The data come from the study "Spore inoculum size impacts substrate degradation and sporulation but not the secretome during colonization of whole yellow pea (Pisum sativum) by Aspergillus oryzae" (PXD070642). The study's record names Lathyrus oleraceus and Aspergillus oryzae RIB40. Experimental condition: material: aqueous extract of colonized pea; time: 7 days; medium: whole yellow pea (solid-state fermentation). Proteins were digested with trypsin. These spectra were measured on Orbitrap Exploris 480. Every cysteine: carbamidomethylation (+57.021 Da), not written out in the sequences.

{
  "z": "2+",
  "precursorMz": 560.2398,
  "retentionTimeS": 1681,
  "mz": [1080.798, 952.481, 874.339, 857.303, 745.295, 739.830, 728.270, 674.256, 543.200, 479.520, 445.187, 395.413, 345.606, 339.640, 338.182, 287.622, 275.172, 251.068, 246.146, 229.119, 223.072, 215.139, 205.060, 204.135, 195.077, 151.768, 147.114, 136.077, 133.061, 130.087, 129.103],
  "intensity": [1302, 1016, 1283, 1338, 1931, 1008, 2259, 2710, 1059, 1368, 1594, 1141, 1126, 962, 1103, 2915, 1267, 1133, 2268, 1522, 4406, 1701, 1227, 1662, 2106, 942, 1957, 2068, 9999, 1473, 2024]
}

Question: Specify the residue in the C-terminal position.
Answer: It is asparagine (N).

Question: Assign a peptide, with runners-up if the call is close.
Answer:
1. CQGVDNAELN | secure

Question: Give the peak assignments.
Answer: 133.061 y1; 246.146 y2; 445.187 b4; 674.256 b6; 745.295 b7; 874.339 b8; 229.119 y2-17; 728.270 b7-17

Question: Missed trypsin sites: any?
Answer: There are none.

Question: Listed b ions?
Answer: b4, b6, b7 and b8.

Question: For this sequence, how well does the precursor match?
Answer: Referenced to the computed m/z of 560.2404, the error is -1.1 ppm.

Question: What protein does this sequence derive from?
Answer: Inactive AA13 family lytic polysaccharide monooxygenase (AA13, Q2U8Y3, Aspergillus oryzae), residues 220 to 229.